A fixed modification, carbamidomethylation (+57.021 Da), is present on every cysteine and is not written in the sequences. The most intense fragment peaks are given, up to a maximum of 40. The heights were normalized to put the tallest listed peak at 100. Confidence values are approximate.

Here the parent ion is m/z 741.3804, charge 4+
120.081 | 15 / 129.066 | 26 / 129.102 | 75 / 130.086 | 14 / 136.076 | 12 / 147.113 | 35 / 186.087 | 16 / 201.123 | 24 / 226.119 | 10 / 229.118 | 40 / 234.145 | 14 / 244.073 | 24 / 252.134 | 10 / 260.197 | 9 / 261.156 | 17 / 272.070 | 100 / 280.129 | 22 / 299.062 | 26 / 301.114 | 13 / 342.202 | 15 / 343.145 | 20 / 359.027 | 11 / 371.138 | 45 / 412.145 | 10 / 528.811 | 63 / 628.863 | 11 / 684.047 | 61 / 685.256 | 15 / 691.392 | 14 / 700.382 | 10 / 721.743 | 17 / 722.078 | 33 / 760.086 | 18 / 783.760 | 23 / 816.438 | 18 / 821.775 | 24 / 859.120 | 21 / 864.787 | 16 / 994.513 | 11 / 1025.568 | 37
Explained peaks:
129.102 y1-H2O
130.086 y1-NH3
147.113 y1
186.087 int NA
201.123 int VE-CO
229.118 int VE
244.073 a2
261.156 y2
272.070 b2
301.114 int NAD
343.145 a3
371.138 b3
528.811 y9(2+)
684.047 y18(3+)
685.256 b6
691.392 y12(2+)
721.743 y19(3+)
722.078 y19(3+) 13C
760.086 y20(3+)
783.760 y21(3+)
821.775 y22(3+)
864.787 y23(3+)
1025.568 y18(2+)
Likeliest peptide: [Gln->pyro-Glu]-QCVENADLPEGEKKPIDQRLEGIVNK
Match confidence: fairly high, 90%
Modified residues: cyclisation to pyroglutamate on the N-terminus
Elemental formula: C126H208N36O44S
Error: +2.0 ppm
Matched intensity: 75%
Cleavages seen: 11 of 25
From protein: 26S proteasome non-ATPase regulatory subunit 1 (PSMD1, Q99460)
Organism: Homo sapiens
Neutral mass: 2961.492 Da
Residues whose order the peaks leave open: Q1-C2, P9-K14, P15-D17, Q18-V24

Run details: The biological source of the sample is Homo sapiens. Experimental condition: strain: primary erythroid progenitor (CFU-E) cells; material: whole cell lysate; clinical group: healthy donor; treatment: unstimulated, growth factor deprived; method: label-free LC-MS/MS, Q Exactive. The sample was digested using trypsin. These are HCD spectra.